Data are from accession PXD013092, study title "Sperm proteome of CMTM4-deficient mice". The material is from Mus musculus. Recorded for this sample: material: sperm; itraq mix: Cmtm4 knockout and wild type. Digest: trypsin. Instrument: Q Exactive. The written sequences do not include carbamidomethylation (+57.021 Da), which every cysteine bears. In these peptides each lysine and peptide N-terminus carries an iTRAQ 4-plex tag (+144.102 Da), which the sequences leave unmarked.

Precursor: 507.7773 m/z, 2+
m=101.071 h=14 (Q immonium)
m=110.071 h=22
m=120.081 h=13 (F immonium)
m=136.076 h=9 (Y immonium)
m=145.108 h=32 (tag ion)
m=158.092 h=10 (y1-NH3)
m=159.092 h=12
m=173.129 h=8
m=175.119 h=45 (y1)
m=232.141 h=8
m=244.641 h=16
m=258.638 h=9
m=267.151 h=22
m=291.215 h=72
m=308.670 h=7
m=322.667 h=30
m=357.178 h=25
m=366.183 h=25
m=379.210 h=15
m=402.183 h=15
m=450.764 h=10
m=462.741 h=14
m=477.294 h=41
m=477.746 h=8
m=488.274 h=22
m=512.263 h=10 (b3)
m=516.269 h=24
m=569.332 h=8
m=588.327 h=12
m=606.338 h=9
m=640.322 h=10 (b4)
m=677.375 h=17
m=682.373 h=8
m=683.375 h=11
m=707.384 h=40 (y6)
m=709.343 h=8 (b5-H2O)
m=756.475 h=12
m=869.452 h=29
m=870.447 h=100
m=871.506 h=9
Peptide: YGFQSLR 99%
Modified residues: only the fixed ones | Molecular formula: C44[13C]3H71N12[15N]O12 | Matched intensity: 24% | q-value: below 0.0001 | Taxon: Mus musculus | Measured neutral mass: 1013.540 Da | Order not shown by the fragments: G2-F3, S5-L6